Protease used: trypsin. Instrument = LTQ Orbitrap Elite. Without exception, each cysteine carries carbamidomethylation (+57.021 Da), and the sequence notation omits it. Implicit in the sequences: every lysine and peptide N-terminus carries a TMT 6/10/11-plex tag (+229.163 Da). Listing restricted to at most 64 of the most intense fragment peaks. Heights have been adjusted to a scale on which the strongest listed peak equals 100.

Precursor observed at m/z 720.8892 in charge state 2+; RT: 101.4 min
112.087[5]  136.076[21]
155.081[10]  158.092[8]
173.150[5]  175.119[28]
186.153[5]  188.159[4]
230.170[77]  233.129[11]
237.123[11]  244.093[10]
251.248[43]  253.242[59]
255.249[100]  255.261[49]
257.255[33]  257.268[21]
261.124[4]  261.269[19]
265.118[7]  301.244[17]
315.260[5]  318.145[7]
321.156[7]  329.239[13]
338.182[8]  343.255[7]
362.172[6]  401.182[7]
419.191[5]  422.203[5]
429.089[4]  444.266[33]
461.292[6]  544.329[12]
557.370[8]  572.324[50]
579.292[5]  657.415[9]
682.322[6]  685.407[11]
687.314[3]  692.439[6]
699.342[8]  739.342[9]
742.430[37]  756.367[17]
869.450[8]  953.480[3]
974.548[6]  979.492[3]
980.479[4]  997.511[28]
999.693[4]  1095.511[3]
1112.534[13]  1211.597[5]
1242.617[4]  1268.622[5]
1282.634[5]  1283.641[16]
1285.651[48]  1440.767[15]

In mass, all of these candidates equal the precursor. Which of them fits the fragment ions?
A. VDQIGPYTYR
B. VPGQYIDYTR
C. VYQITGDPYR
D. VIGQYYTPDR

It is A, VDQIGPYTYR. Matches (b and y ions) = 12 for A, 3 for B, 4 for C and 3 for D.

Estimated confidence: 99%
Annotation: y1 at 175.119; y2 at 338.182; y5 at 699.342; y6 at 756.367; y7 at 869.450; y8 at 997.511; y9 at 1112.534; b1 at 329.239; b2 at 444.266; b3 at 572.324; b4 at 685.407; b5 at 742.430; y1-NH3 at 158.092; y2-NH3 at 321.156; y3-NH3 at 422.203; y5-NH3 at 682.322; y6-NH3 at 739.342; y8-H2O at 979.492; y8-NH3 at 980.479; y9-NH3 at 1095.511; a1 at 301.244; a3 at 544.329; a4 at 657.415; prec at 1440.767; int. GPY at 318.145; int. PYT at 362.172; int. GPYT at 419.191; immonium R-NH3 at 112.087; immonium Y at 136.076; cleaved tag at 230.170